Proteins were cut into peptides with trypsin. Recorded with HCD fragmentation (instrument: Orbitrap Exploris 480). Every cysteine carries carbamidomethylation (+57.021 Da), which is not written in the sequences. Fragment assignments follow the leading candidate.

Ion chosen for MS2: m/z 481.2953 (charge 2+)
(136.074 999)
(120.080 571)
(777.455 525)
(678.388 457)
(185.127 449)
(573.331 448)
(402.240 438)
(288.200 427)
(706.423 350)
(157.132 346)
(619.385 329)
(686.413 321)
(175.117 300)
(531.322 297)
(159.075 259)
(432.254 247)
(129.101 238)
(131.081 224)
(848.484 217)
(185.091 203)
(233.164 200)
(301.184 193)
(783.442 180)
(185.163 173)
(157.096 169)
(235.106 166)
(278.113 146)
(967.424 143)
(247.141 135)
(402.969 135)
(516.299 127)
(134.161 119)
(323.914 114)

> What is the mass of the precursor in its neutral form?
A neutral mass of 960.576 Da follows from (m/z − 1.00728) × 2.

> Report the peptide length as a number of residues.
It has 9 residues.

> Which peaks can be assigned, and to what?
{"120.080": "F immonium", "157.132": "a2", "175.117": "y1", "185.127": "b2", "288.200": "y2", "432.254": "y4", "531.322": "y5", "678.388": "y6", "777.455": "y7", "848.484": "y8"}

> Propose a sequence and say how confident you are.
IAVFVGSLR [99%]

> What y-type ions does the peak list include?
y1, y2, y4, y5, y6, y7 and y8.

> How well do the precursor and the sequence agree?
The m/z should be 481.2951 in theory, so the error is +0.4 ppm.

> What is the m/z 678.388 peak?
Ion: y6. m/z: 678.388. Corresponds to the last 6 residues (FVGSLR), charge 1+.

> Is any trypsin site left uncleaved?
None present.